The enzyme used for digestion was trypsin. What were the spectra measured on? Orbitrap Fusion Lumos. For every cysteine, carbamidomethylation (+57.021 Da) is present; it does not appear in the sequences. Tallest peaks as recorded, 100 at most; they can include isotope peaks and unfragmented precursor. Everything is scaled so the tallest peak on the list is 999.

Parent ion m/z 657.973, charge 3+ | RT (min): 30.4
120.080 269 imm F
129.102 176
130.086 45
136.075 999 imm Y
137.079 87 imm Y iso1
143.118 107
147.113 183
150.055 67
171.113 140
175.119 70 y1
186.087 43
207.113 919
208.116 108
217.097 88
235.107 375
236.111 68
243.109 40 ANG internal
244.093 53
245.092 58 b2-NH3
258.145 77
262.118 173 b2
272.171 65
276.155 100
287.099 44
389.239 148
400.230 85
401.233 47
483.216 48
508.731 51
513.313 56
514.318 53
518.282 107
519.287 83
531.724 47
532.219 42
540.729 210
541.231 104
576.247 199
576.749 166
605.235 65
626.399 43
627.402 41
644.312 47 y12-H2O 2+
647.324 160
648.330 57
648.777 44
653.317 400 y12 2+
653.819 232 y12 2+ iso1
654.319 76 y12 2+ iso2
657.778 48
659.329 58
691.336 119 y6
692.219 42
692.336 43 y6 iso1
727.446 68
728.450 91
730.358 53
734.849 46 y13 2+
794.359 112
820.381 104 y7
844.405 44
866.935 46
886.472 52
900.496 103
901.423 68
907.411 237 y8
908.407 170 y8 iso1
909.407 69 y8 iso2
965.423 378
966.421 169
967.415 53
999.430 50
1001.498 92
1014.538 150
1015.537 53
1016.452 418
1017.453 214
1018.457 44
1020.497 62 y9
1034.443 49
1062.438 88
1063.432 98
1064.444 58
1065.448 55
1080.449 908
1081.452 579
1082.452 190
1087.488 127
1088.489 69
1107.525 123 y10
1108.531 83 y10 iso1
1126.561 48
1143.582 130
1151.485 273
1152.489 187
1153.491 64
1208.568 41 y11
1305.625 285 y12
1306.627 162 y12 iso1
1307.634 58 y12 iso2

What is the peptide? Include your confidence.
FNANGYPTSLSEGDDTKR
How sure: almost certain
Runners-up: nothing close
Probable second peptide in the scan: AVENGDTLIQPR (2+), giving b2 171.113, y2 272.171, y3 400.230, y4 513.313, y5 626.399, y6 727.446